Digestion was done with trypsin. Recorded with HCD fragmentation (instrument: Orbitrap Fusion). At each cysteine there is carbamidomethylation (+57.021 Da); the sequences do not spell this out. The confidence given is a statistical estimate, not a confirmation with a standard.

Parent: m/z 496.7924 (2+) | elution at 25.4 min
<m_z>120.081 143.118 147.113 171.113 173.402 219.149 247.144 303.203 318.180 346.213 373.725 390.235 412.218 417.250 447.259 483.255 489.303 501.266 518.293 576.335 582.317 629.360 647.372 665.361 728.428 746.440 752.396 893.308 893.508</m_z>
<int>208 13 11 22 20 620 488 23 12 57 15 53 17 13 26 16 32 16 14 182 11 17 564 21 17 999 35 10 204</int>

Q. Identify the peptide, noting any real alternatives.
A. VFVASVSGVK [secure, 99%]

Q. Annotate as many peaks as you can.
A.
y1 147.113
y3 303.203
y4 390.235
y5 489.303
y6 576.335
y7 647.372
y8 746.440
y8++ 373.725
y9 893.508
y9++ 447.259
b2 247.144
b3 346.213
b4 417.250
y7-H2O 629.360
y8-H2O 728.428
a2 219.149
internal VA-CO 143.118
internal VA 171.113
internal FVA 318.180
F immonium 120.081

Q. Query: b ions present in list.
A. b2, b3 and b4.

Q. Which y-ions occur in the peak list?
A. y1, y3, y4, y5, y6, y7, y8 and y9.

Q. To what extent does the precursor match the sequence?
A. Theoretical m/z 496.7924; mass error 0.0 ppm.